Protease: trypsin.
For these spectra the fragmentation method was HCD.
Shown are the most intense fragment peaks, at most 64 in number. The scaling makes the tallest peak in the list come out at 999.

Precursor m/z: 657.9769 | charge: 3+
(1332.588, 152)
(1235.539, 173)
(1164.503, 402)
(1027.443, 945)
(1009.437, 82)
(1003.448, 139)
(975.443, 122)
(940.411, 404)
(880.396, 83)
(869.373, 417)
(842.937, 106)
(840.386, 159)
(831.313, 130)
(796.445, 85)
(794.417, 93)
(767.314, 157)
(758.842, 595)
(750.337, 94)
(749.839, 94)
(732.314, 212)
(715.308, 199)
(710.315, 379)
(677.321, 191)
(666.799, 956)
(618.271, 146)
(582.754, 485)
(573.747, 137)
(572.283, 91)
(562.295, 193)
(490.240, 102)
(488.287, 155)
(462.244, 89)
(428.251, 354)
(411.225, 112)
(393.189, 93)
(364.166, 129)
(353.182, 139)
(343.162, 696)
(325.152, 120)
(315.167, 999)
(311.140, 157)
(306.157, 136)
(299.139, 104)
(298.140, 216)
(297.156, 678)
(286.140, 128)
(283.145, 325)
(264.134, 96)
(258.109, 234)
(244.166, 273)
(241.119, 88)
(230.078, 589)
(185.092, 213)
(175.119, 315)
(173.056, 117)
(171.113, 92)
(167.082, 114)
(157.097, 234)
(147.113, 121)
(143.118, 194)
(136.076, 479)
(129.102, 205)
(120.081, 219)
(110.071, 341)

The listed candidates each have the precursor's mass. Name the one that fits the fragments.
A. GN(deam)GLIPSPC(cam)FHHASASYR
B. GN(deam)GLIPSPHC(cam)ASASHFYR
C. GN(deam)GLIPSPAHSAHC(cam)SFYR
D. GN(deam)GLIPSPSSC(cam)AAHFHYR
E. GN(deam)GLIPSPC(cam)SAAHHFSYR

The answer is C, GN(deam)GLIPSPAHSAHC(cam)SFYR. Matches (b and y ions) = 10 for A, 10 for B, 17 for C, 10 for D and 11 for E.

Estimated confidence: 99%
Annotation: a4 (315.17) | y11^2 (666.80) | y8 (1027.44) | b4 (343.16) | y13^2 (758.84) | b3 (230.08) | y9^2 (582.75) | Imm-Y (136.08) | y6 (869.37) | y7 (940.41) | y9 (1164.50) | y12^2 (710.32) | Imm-H (110.07) | internal FY-CO (283.15) | y1 (175.12) | internal PS-CO (157.10) | Imm-F (120.08) | internal PS (185.09) | y5 (732.31) | internal GL-CO (143.12) | y10 (1235.54) | internal FY (311.14) | y11 (1332.59) | y10^2 (618.27) | internal PSPA (353.18) | y9-H2O^2 (573.75) | internal PAH (306.16) | internal N(deam)GL (286.14) | b4-H2O (325.15) | b2 (173.06) | internal PS-H2O (167.08) | internal PSPAH (490.24) | y13-H2O^2 M+1 (750.34) | y13-H2O^2 (749.84) | internal SPAH (393.19) | internal GL (171.11) | y4 (572.28) | y8-H2O (1009.44)